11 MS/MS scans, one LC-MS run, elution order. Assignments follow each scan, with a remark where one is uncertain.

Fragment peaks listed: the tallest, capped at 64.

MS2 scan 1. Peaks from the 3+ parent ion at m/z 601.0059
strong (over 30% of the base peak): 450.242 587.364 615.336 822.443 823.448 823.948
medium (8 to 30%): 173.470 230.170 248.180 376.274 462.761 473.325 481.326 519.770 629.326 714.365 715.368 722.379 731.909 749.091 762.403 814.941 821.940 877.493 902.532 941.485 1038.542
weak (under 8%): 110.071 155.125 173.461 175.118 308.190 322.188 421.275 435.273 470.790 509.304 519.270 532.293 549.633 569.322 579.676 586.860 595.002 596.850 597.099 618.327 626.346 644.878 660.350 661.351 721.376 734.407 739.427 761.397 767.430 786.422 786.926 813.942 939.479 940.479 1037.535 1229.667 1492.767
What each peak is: 230.170 (whole tag) | 376.274 (y(1)+) | 450.242 (y(6)++) | 473.325 (y(2)+) | 595.002 (precursor-H2O+++) | 629.326 (b(7)++) | 902.532 (b(4)+)
Best match: [TMT6plex]-AEK[TMT6plex]DFGEAPK[TMT6plex] and a sodium ion in place of a proton (+21.982 Da), position not fixed by the fragments, probability 25%

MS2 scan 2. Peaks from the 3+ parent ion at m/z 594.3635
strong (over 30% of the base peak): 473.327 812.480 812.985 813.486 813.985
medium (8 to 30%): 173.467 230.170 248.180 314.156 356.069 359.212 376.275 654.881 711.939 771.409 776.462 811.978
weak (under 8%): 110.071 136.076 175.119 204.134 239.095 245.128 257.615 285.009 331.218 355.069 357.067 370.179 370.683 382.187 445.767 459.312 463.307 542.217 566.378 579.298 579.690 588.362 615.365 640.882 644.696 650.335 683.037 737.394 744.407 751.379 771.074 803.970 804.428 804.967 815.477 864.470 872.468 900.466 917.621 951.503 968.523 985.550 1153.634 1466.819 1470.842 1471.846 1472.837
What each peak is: none
Best match: unknown

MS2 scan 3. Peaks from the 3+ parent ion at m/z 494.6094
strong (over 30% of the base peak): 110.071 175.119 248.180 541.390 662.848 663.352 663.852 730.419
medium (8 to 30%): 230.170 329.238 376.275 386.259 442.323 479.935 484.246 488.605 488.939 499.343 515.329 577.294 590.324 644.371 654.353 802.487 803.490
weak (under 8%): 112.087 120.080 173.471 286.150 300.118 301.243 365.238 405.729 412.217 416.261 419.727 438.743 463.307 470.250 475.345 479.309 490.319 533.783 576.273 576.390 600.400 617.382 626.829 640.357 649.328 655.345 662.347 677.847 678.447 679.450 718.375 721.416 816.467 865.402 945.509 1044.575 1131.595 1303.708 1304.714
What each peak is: 112.087 (R-NH3 immonium) | 175.119 (y(1)+) | 230.170 (whole tag) | 286.150 (y(2)-NH3+) | 301.243 (a(1)+) | 329.238 (b(1)+) | 386.259 (b(2)+) | 416.261 (y(3)+) | 488.605 (precursor-H2O+++) | 488.939 (precursor-H2O+++ 13C) | 499.343 (b(3)+) | 515.329 (y(4)+) | 577.294 (y(10)++) | 644.371 (y(5)+) | 865.402 (y(7)-NH3+)
Best match: [TMT6plex]-VGLTSEEVIQR + a sodium ion in place of a proton (+21.982 Da) (site open), probability 90%

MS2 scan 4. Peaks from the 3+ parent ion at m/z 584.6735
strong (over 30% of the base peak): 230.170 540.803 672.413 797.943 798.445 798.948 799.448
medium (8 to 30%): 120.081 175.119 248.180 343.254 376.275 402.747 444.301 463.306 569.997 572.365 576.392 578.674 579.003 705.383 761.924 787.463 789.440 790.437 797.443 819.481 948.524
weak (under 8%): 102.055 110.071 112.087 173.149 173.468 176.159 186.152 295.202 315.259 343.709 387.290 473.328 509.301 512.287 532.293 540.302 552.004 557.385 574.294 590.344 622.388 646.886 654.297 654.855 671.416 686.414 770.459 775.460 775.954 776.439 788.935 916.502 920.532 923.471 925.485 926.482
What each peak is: none
Best match: unidentified

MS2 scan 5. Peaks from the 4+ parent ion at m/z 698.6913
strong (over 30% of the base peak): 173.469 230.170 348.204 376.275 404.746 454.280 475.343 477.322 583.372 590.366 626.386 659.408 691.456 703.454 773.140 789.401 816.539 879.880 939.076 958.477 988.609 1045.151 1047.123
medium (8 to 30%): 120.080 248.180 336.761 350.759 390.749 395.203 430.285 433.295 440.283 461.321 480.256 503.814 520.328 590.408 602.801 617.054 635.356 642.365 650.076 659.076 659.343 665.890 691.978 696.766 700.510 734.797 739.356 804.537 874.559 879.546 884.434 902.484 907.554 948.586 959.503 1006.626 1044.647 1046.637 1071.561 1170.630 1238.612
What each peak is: 230.170 (whole tag) | 350.759 (b(2)++) | 376.275 (y(1)+) | 461.321 (b(6)+++) | 475.343 (y(2)+) | 583.372 (b(10)+++) | 590.366 (y(3)+) | 626.386 (b(11)+++) | 659.408 (b(12)+++) | 700.510 (b(2)+) | 703.454 (y(4)+) | 734.797 (b(14)+++) | 773.140 (b(15)+++) | 816.539 (y(5)+) | 874.559 (b(10)++) | 939.076 (b(11)++) | 988.609 (b(12)++) | 1044.647 (y(7)+) | 1045.151 (b(13)++)
Best match: [TMT6plex]-K[TMT6plex]IPVQK[TMT6plex]PGPDEVLIN[Deamidated]VK[TMT6plex], probability 99%

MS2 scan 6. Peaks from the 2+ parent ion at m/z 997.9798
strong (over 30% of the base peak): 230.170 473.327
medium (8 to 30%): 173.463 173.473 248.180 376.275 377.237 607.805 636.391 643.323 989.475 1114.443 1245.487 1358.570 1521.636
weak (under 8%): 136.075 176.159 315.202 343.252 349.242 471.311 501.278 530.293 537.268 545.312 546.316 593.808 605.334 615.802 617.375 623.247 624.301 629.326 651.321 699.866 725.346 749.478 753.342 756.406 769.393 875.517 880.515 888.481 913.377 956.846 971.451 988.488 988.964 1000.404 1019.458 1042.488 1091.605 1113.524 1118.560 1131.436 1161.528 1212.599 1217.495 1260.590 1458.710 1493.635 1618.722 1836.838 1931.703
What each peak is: 136.075 (Y immonium) | 230.170 (whole tag) | 349.242 (a(1)+) | 376.275 (y(1)+) | 377.237 (b(1)+) | 473.327 (y(2)+) | 537.268 (b(2)+) | 624.301 (b(3)+) | 636.391 (y(3)+) | 725.346 (a(4)+) | 749.478 (y(4)+) | 753.342 (b(4)+) | 880.515 (y(5)+) | 913.377 (b(5)+) | 988.964 (precursor-NH3++) | 1000.404 (b(6)+) | 1114.443 (b(7)+) | 1217.495 (a(8)+) | 1245.487 (b(8)+) | 1358.570 (b(9)+) | 1493.635 (a(10)+) | 1521.636 (b(10)+)
Best match: [TMT6plex]-FC[Carbamidomethyl]SEC[Carbamidomethyl]SNMLYPK[TMT6plex] via the M+1 peak, probability 99%

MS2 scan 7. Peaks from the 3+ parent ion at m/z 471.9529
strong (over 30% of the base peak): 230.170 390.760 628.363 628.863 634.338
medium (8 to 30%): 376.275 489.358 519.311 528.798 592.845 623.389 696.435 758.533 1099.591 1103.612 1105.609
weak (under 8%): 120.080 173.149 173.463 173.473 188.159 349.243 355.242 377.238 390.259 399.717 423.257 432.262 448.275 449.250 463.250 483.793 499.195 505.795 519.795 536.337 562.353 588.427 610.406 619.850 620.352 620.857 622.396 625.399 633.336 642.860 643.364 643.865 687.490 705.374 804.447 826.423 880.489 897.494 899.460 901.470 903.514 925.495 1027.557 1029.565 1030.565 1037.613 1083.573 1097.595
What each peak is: none
Best match: no reliable match

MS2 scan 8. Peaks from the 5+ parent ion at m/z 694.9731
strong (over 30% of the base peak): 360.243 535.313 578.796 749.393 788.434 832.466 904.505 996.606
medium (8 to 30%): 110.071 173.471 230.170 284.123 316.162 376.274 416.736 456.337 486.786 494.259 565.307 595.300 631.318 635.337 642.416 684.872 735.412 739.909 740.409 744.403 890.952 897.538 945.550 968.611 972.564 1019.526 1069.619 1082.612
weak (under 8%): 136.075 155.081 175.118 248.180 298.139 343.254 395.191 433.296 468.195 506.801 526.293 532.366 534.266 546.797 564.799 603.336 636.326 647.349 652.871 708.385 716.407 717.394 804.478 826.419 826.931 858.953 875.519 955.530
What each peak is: 110.071 (H immonium) | 136.075 (Y immonium) | 175.118 (y(1)+) | 230.170 (whole tag) | 284.123 (int(EPG)) | 298.139 (int(PEA)) | 395.191 (int(PPEA)) | 416.736 (y(7)++) | 494.259 (int(PGEIP)) | 534.266 (int(PEAVH)) | 565.307 (y(4)+) | 578.796 (b(8)++) | 631.318 (int(PPEAVH)) | 635.337 (b(9)++) | 647.349 (int(PEAVHL)) | 684.872 (b(10)++) | 735.412 (y(6)+) | 739.909 (y(13)++) | 740.409 (y(13)++ 13C) | 749.393 (b(11)++) | 788.434 (y(14)++) | 832.466 (y(7)+) | 890.952 (b(14)++) | 945.550 (y(8)+) | 955.530 (b(7)-CH4SO+) | 1019.526 (b(7)+) | 1082.612 (y(9)+)
Best match: [TMT6plex]-M[Oxidation]TIVEAEHIVEPGEIPPEAVHLPGIYVQR via the M+2 peak, probability 99%

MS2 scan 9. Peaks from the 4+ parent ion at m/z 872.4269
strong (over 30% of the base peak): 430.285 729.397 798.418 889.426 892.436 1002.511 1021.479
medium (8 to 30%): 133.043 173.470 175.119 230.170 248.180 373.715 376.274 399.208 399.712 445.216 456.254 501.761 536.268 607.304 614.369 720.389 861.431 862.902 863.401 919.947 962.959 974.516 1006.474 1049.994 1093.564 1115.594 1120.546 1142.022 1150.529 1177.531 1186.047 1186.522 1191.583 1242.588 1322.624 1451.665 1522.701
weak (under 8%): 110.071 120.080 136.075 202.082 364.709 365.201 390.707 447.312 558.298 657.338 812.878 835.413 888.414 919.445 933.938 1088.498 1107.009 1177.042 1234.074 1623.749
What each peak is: 110.071 (H immonium) | 133.043 (C(cam) immonium) | 175.119 (y(1)+) | 202.082 (int(SN)) | 230.170 (whole tag) | 399.208 (y(3)+) | 430.285 (b(2)+) | 536.268 (y(4)+) | 607.304 (y(5)+) | 614.369 (b(4)+) | 720.389 (y(6)+) | 729.397 (b(5)+) | 835.413 (y(7)+) | 861.431 (a(6)+) | 862.902 (y(16)++) | 863.401 (y(16)++ 13C) | 889.426 (b(6)+) | 892.436 (y(8)+) | 919.445 (y(17)++) | 919.947 (y(17)++ 13C) | 962.959 (y(18)++) | 974.516 (a(7)+) | 1002.511 (b(7)+) | 1006.474 (y(19)++) | 1021.479 (y(9)+) | 1049.994 (y(20)++) | 1107.009 (y(21)++) | 1115.594 (b(8)+) | 1120.546 (y(10)+) | 1142.022 (y(22)-NH3++) | 1150.529 (y(22)++) | 1177.042 (y(23)-H2O++) | 1177.531 (y(23)-NH3++) | 1186.047 (y(23)++) | 1191.583 (y(11)+) | 1234.074 (y(24)-NH3++) | 1242.588 (y(24)++) | 1322.624 (y(12)+) | 1451.665 (y(13)+) | 1522.701 (y(14)+) | 1623.749 (y(15)+)
Best match: [TMT6plex]-SLPSDC[Carbamidomethyl]ILASNSSSLTTAEMAVEGDLAHSHR via the M+1 peak, probability 99%

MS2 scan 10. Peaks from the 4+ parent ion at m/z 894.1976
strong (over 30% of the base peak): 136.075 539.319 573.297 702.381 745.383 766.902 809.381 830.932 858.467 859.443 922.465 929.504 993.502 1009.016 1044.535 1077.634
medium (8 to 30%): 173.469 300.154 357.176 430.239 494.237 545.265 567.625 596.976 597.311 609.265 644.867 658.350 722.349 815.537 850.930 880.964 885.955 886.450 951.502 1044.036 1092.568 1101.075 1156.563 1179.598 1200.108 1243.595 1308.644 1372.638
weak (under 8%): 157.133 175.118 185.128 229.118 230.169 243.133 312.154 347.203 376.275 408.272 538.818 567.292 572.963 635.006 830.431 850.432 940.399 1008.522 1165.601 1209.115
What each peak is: 136.075 (Y immonium) | 157.133 (int(AL-CO)) | 175.118 (y(1)+) | 185.128 (int(AL)) | 229.118 (int(LD)) | 230.169 (whole tag) | 243.133 (int(IE)) | 300.154 (int(ALD)) | 347.203 (y(3)+) | 357.176 (int(GALD)) | 408.272 (b(3)++) | 430.239 (y(4)-CH4SO+) | 494.237 (y(4)+) | 539.319 (b(5)++) | 545.265 (y(5)-CH4SO+) | 609.265 (y(5)+) | 644.867 (b(7)++) | 658.350 (y(6)-CH4SO+) | 702.381 (b(8)++) | 722.349 (y(6)+) | 745.383 (y(7)-CH4SO+) | 766.902 (b(9)++) | 809.381 (y(7)+) | 815.537 (b(3)+) | 830.932 (b(10)++) | 850.432 (b(11)-H2O++) | 850.930 (b(11)-NH3++) | 858.467 (y(8)-CH4SO+) | 859.443 (b(11)++) | 885.955 (b(12)-H2O++) | 886.450 (b(12)-NH3++) | 922.465 (y(8)+) | 929.504 (y(9)-CH4SO+) | 951.502 (b(13)++) | 993.502 (y(9)+) | 1009.016 (b(14)++) | 1044.535 (b(15)++) | 1077.634 (b(5)+) | 1092.568 (b(16)-NH3++) | 1101.075 (b(16)++) | 1156.563 (y(10)+) | 1165.601 (b(17)++) | 1179.598 (y(11)-CH4SO+) | 1200.108 (b(18)-H2O++) | 1209.115 (b(18)++) | 1243.595 (y(11)+) | 1308.644 (y(12)-CH4SO+) | 1372.638 (y(12)+)
Best match: [TMT6plex]-LK[TMT6plex]DFDPNDEQGALDAIESYALSIDM[Oxidation]TAR via the M+1 peak, probability 99%

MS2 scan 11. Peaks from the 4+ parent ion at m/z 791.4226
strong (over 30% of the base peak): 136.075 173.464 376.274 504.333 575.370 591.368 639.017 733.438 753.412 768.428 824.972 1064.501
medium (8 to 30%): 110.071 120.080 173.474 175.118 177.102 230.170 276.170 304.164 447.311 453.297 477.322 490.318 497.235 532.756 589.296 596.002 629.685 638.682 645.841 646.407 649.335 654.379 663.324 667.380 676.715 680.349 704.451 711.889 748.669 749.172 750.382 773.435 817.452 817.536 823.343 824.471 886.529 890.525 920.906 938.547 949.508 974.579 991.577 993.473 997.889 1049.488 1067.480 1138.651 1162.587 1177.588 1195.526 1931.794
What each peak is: 120.080 (F immonium) | 136.075 (Y immonium) | 230.170 (whole tag) | 376.274 (y(1)+) | 447.311 (y(2)+) | 504.333 (y(3)+) | 575.370 (y(4)+) | 646.407 (y(5)+) | 649.335 (b(5)+) | 733.438 (y(6)+) | 750.382 (b(6)+) | 974.579 (y(9)+) | 993.473 (b(8)+) | 1064.501 (b(9)+) | 1177.588 (b(10)+)
Best match: [TMT6plex]-TSGSSTQN[Deamidated]ALISYFMVGTLGAISAAGAK[TMT6plex], probability 75%; [TMT6plex]-TSGSSTQ[Deamidated]NALISYFMVGTLGAISAAGAK[TMT6plex], probability 15%
The fragments leave the site open.

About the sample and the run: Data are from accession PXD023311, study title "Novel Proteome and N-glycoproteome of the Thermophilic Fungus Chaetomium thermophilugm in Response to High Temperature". Biological source: Thermochaetoides thermophila. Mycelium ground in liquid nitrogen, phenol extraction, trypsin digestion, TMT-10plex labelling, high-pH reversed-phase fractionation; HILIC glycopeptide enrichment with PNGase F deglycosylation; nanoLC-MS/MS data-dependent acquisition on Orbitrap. Sample conditions: strain: CGMCC 3.17990; material: mycelium; medium: CCM medium; time: 3 days growth; temperature: 30, 50 and 55 °C mixed in one TMT set; fraction: 13. Digestion of the proteins employed trypsin. MS2 spectra: HCD, acquired on Q Exactive Plus.